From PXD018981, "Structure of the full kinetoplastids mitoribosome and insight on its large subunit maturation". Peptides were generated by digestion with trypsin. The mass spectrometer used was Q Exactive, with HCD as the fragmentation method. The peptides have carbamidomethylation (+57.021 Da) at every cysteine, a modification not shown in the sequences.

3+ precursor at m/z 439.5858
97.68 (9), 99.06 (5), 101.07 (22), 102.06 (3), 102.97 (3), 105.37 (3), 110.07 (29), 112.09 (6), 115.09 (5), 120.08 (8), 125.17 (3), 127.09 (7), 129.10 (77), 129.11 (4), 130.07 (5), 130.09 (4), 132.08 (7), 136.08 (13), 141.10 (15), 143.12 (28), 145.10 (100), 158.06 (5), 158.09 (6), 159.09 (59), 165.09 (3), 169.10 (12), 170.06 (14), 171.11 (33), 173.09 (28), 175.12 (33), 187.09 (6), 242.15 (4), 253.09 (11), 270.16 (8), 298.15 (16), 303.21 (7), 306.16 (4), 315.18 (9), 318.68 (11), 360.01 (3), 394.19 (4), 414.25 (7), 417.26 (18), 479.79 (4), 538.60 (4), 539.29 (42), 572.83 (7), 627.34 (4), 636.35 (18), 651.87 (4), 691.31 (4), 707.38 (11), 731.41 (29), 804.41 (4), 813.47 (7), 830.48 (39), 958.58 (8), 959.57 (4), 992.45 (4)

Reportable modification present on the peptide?
Nope.

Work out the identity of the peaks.
y1 (175.12), y2 (303.21), y3 (417.26), y6 (731.41), y7 (830.48), y8 (958.58), y8 2+ (479.79), y9 2+ (572.83), b2 (173.09), y1-NH3 (158.09), y7-NH3 (813.47), a2 (145.10), internal WK (315.18), internal WKV (414.25), immonium R-NH3 (112.09), immonium R (129.11), immonium W (159.09)

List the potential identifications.
1) TAWKVSNLNKR (0.99)